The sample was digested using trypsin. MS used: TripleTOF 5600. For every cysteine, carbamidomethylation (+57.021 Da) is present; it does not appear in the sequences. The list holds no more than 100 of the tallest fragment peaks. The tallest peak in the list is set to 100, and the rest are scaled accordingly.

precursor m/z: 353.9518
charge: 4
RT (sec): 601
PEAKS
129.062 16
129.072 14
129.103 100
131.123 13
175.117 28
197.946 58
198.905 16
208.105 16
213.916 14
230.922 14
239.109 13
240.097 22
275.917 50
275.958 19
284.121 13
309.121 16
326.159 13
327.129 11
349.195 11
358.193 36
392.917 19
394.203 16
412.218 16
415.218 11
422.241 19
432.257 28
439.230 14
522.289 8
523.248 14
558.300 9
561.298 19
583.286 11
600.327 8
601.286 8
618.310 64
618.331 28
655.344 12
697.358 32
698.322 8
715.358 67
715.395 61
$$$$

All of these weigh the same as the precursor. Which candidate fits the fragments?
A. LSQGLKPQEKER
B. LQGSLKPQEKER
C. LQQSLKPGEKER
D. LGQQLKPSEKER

LQQSLKPGEKER, labeled C. Number of matched b and y ions: 3 for A, 3 for B, 7 for C and 3 for D.

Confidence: almost certain
Annotation: 175.12: y1, 358.19: y6++, 412.22: int. KPGE, 422.24: y7++, 432.26: y3, 439.23: b4-H2O, 522.29: y9++, 561.30: y4, 601.29: y5-NH3, 618.33: y5, 697.36: y6-H2O